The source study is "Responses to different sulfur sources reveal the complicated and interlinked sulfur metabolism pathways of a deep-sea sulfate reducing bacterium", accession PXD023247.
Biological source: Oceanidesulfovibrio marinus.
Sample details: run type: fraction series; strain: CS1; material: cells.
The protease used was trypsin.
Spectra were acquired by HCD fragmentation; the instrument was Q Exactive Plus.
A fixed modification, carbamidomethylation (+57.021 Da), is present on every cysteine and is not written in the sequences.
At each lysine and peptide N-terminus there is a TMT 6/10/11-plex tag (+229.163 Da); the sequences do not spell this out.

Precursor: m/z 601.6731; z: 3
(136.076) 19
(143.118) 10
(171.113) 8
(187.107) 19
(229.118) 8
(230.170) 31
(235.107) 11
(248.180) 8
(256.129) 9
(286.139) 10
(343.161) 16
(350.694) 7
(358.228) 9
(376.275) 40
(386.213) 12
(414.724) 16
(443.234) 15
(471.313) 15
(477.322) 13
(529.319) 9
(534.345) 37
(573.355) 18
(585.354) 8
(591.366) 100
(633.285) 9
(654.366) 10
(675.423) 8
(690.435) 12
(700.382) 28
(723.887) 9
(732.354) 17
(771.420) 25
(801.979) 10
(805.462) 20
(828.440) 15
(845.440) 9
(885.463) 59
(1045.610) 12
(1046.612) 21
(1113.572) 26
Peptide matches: {"QINDAGGIDVGGTK": "99%"}
Modifications: only the fixed ones; Calculated mass: 1801.9940 Da; Explained intensity: 69%; Cleavages seen: 13 of 13; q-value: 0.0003
Annotation: int(GI-28) 143.118, int(GI) 171.113, int(ID) 229.118, tag ion 230.170, int(GID) 286.139, int(IND) 343.161, b1 358.228, y1 376.275, b2 471.313, y2 477.322, y3 534.345, y4-18 573.355, b3 585.354, y4 591.366, y5 690.435, b4 700.382, b5 771.420, y6 805.462, b6 828.440, b7 885.463, b9 1113.572